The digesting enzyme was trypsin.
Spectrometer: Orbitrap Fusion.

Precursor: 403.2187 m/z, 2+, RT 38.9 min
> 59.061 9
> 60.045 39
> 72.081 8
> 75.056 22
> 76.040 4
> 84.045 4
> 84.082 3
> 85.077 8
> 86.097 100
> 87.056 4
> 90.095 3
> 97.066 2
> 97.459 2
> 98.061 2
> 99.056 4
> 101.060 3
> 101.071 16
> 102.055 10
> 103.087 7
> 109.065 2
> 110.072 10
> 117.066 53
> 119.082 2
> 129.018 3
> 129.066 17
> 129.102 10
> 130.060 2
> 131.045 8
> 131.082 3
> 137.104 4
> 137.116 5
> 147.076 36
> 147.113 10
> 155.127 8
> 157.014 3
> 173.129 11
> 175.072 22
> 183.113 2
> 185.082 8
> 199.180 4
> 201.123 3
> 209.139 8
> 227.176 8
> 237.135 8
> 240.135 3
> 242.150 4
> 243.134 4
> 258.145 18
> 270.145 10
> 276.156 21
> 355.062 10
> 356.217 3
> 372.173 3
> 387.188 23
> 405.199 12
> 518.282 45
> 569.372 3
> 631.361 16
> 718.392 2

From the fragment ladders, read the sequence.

Precursor at m/z 403.2187 and 2+, hence neutral mass 804.423 Da.

y ladder (C-terminus first), start = water + proton (19.018):
y1 147.113: +128.095 = K
y2 276.156: +129.043 = E
y3 405.199: +129.043 = E
y4 518.282: +113.083 = L/I
y5 631.361: +113.079 = L/I
y6 718.392: +87.031 = S
Spacing between the final y ion and MH+: 87.04 = S

This spectrum was matched to SSILEEK, which has a computed mass of 804.423 Da. The mass differences alone cannot distinguish L from I.

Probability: 0.99
Assignments: y1 at 147.113, y2 at 276.156, y3 at 405.199, y4 at 518.282, y5 at 631.361, y6 at 718.392, b2 at 175.072, y1-H2O at 129.102, y2-H2O at 258.145, y3-H2O at 387.188, b3-H2O at 270.145, a1 at 60.045, a2 at 147.076, internal SI-CO at 173.129, internal SI-H2O at 183.113, internal IL-CO at 199.180, internal SI at 201.123, internal IL at 227.176, internal LE at 243.134, internal ILE at 356.217, imm. E-H2O at 84.045, imm. K-NH3 at 84.082, imm. L/I at 86.097, imm. E at 102.055